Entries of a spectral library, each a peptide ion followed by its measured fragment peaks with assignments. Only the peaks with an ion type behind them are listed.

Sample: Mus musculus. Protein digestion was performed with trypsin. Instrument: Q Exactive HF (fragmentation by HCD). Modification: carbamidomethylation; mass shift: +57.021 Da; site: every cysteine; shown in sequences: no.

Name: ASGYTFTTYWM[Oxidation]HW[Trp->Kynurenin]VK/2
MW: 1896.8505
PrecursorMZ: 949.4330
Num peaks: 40
136.076 100 imm(Y)
147.113 28 y1
159.092 24 imm(W)
193.097 32 int. GY-CO
198.087 49 b3-H2O
216.099 21 b3
221.093 14 int. GY
246.182 28 y2
249.124 19 int. TF
265.119 16 int. YT
304.130 19 int. GYT-H2O
322.141 20 int. GYT
328.141 15 int. HW[Trp->Kynurenin]
351.166 70 a4
379.162 13 b4
409.175 16 int. SGYT
419.228 13 y3-NH3
436.255 13 y3
462.201 32 b5-H2O
480.211 29 b5
573.316 66 y4
609.269 22 b6-H2O
656.351 23 y5-CH4SO
709.831 15 y10++
710.320 22 b7-H2O
720.348 31 y5
760.349 35 y11++
906.430 59 y6
917.435 12 prec-CH4SO++
940.436 34 prec-H2O++
940.922 15 prec-NH3++
1069.485 56 y7
1106.543 43 y8-CH4SO
1170.535 66 y8
1207.592 52 y9-CH4SO
1271.589 88 y9
1354.659 57 y10-CH4SO
1418.648 65 y10
1455.710 40 y11-CH4SO
1519.697 38 y11
Chance of being right: 90%

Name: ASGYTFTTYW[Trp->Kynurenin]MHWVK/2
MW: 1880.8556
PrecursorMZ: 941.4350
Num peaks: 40
130.087 16 y1-NH3
136.076 100 imm(Y)
147.113 29 y1
159.076 15 b2
159.091 9 imm(W)
193.097 35 int. GY-CO
198.087 45 b3-H2O
216.098 24 b3
221.092 11 int. GY
221.128 22 int. TF-CO
246.181 21 y2
247.107 10 int. YT-H2O
249.123 20 int. TF
265.118 15 int. YT
304.129 18 int. GYT-H2O
308.123 12 int. SGY
322.139 21 int. GYT
324.145 22 int. HW
351.166 73 a4
379.160 11 b4
409.172 12 int. SGYT
423.211 12 int. HWV
432.260 47 y3
452.215 10 a5
455.184 12 int. MHW
462.198 26 b5-H2O
480.207 19 b5
569.319 60 y4
609.265 18 b6-H2O
627.273 9 b6
700.358 32 y5
752.351 9 y11++
873.406 12 y6-NH3
890.432 32 y6
1053.494 47 y7
1154.543 61 y8
1255.592 91 y9
1402.662 61 y10
1503.711 49 y11
1504.711 50 y11 iso1
Chance of being right: 90%